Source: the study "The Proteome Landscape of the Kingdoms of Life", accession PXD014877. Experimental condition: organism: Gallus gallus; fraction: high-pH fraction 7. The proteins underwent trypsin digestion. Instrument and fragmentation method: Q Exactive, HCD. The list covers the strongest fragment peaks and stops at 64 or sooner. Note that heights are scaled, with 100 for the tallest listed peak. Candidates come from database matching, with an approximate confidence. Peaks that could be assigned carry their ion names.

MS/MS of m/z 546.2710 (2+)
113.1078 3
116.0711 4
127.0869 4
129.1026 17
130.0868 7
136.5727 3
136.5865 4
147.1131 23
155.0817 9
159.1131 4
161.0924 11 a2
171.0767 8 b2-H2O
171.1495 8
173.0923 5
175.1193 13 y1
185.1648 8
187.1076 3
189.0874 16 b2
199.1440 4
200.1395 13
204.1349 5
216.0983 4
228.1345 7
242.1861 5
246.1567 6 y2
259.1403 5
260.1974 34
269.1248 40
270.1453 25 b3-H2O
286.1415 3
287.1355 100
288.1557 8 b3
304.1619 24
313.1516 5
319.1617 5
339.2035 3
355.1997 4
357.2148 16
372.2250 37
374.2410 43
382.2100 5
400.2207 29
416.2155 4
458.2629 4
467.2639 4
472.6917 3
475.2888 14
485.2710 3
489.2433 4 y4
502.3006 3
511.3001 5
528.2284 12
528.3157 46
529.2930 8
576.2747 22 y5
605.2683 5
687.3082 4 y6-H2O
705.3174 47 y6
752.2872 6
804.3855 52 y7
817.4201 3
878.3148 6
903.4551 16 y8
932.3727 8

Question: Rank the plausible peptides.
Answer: TSVVESNEAR, probability 0.99

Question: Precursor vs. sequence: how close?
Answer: m/z (calc) = 546.2700; error = +1.8 ppm.

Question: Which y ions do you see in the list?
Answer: y1, y2, y4, y5, y6, y7 and y8.

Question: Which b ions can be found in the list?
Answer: b2 and b3.

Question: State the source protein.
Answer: ADP-ribosylation factor GTPase-activating protein 2 (ARFGAP2, A0A1D5PQF9, Gallus gallus), residues 433 to 442.